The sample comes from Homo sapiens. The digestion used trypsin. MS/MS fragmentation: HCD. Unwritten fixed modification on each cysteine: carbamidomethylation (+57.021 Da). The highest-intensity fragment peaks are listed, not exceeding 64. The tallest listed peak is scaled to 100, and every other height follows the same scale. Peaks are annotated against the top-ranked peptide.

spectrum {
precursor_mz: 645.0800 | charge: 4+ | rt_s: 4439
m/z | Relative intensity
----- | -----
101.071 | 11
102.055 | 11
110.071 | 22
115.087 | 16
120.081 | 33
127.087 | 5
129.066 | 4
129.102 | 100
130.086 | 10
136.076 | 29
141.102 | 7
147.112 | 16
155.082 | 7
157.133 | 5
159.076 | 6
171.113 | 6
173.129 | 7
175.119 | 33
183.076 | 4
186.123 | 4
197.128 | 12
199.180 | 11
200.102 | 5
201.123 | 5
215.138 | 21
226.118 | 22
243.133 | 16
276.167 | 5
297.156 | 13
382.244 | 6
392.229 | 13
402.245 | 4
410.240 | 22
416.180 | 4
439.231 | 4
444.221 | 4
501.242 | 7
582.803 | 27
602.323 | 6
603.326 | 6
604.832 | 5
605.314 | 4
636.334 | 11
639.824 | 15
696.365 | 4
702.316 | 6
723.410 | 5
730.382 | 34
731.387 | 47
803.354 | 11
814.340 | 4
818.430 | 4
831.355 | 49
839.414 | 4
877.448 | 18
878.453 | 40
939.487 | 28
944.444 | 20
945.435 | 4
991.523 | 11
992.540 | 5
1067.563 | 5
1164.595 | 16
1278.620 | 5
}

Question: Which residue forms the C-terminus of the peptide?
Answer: R (arginine).

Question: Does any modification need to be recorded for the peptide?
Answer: No modification to report.

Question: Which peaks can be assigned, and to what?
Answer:
mz,ion
175.119,y(1)
276.167,y(2)
439.231,y(3)
723.410,y(6)
939.487,y(8)
1067.563,y(9)
1164.595,y(10)
582.803,y(10)^2
1278.620,y(11)
639.824,y(11)^2
696.365,y(12)^2
501.242,b(4)
702.316,b(6)
831.355,b(7)
416.180,b(7)^2
944.444,b(8)
814.340,b(7)-NH3
101.071,imm. Q
102.055,imm. E
136.076,imm. Y

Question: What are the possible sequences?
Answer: RDTQSNELIEINPQSEGKVYTR (prob. 0.99)

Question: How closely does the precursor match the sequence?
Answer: Theoretical m/z 645.0780; mass error +3.0 ppm.